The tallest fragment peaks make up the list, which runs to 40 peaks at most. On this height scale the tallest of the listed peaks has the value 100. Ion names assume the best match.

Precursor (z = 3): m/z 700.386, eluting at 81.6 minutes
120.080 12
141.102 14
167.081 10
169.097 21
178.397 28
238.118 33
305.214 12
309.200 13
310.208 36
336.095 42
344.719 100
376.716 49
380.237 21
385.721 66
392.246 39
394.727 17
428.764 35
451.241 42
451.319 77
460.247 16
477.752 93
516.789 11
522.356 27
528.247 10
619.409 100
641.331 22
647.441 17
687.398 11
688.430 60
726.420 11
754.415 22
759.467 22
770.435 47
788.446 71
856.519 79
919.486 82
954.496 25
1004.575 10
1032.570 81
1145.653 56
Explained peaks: 451.319 y1; 522.356 y2; 619.409 y3; 310.208 y3^2; 954.496 y6; 477.752 y6^2; 392.246 b1; 687.398 b4; 788.446 b5; 919.486 b6; 1032.570 b7; 1145.653 b8; 688.430 y4-H3PO4; 344.719 y4-H3PO4^2; 759.467 y5-H3PO4; 380.237 y5-H3PO4^2; 856.519 y6-H3PO4; 428.764 y6-H3PO4^2; 770.435 b5-H2O; 1004.575 a7; 141.102 int. PA-CO; 169.097 int. PA; 336.095 int. PAS(+79.97); 528.247 int. PPTTM; 641.331 int. PPTTML; 305.214 intact tag
Proposed sequence: (+304.21)-SPPTTMLLPAS(+79.97)PAK(+304.21) (confident)
Formula: C79[13C]14H158N17[15N]4O28PS | Matched intensity: 78% | Bond coverage: 9 of 13 | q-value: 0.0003 | Organism: Homo sapiens | Order taken from the database: P2-T4, P9-S11

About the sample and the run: The biological material was derived from Homo sapiens. The sample: extract: phosphopeptide enrichment (Fe-NTA). Proteolysis: trypsin. Instrument: Orbitrap Fusion Lumos; fragmentation: HCD.